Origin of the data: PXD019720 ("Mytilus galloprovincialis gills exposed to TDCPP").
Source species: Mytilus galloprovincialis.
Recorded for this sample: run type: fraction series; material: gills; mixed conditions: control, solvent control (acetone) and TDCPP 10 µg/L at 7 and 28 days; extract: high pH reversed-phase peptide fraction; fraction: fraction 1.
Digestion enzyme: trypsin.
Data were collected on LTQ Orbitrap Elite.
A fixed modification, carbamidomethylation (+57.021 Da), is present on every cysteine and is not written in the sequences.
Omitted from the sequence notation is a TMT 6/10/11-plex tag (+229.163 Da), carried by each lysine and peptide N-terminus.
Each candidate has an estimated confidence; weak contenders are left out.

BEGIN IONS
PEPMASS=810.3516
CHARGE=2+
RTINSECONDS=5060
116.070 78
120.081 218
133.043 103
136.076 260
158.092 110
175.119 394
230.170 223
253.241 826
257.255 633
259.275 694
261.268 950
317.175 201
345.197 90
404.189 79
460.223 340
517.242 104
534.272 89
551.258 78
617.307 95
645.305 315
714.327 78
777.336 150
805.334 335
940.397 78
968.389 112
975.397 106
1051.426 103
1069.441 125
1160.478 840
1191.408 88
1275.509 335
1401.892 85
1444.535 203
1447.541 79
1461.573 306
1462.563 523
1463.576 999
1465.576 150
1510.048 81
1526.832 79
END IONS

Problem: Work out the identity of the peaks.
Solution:
175.119 → y1 +R
404.189 → y4 +GGD
551.258 → y5 +F
975.397 → y8 +CYT
1160.478 → y10 +GQ
1275.509 → y11 +D
345.197 → b1 +D
460.223 → b2 +D
517.242 → b3 +G
645.305 → b4 +Q
805.334 → b5 +C
968.389 → b6 +Y
1069.441 → b7 +T
158.092 → y1-17
1051.426 → b7-18
617.307 → a4
777.336 → a5
940.397 → a6
120.081 → imm. F
133.043 → imm. C(cam)
136.076 → imm. Y
230.170 → whole tag

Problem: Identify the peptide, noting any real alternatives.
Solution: DDGQCYTFGGDR - 0.99

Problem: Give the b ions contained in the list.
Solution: b1, b2, b3, b4, b5, b6 and b7.

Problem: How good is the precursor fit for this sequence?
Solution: Computed m/z 810.3515, giving +0.1 ppm error.

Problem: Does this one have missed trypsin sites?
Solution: No missed cleavages.

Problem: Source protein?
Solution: Thioredoxin peroxidase (MGAL_10B074677, A0A8B6GQK5), residues 23 to 34.